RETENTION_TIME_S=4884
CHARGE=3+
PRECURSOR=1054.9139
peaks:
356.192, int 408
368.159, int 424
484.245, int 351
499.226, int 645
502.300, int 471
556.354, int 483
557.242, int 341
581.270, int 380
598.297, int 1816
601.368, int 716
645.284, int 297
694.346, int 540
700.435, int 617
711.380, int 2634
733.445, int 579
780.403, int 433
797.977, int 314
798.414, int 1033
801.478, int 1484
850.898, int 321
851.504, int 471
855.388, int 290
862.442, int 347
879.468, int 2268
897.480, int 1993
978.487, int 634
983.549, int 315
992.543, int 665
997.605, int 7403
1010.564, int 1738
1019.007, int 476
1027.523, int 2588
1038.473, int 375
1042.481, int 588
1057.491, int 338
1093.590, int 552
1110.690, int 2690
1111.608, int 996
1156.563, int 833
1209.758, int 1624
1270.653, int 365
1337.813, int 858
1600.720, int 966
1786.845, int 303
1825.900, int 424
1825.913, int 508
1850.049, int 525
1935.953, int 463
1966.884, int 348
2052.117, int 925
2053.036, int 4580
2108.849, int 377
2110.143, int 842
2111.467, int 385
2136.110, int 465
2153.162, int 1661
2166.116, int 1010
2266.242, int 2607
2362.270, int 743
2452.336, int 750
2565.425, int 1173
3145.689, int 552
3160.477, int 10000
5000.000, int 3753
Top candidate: NQQQVLSVLTSDQQQQQVLPVTVVQQVK
Confidence: high
Other possibilities: -
PTMs: none | Molecular formula: C136H232N40O46 | Error: +4.9 ppm | Cleavages seen: 17 of 27 | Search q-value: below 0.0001 | Neutral mass: 3161.720 Da | Residues the ladder does not order: N1-Q4, S11-D12, P20-V21, Q25-K28
Annotated peaks: internal QQV at 356.192 | b4 at 499.226 | y4 at 502.300 | b5-NH3 at 581.270 | b5 at 598.297 | y5 at 601.368 | b6-NH3 at 694.346 | y6 at 700.435 | b6 at 711.380 | y13^2+ at 733.445 | b7-H2O at 780.403 | b7 at 798.414 | y7 at 801.478 | b8-H2O at 879.468 | b8 at 897.480 | y9 at 997.605 | b9 at 1010.564 | y10 at 1110.690 | b10 at 1111.608 | y11 at 1209.758 | y12 at 1337.813 | b16 at 1825.900 | y16 at 1850.049 | b17-H2O at 1935.953 | y18 at 2052.117 | b18 at 2053.036 | y19 at 2153.162 | b19 at 2166.116 | y20 at 2266.242 | y22 at 2452.336 | y23 at 2565.425

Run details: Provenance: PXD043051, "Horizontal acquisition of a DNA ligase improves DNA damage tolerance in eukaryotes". The material is from Adineta vaga. Experimental condition: material: whole animal soluble protein extract. enzyme=trypsin. Acquisition was done on timsTOF Pro.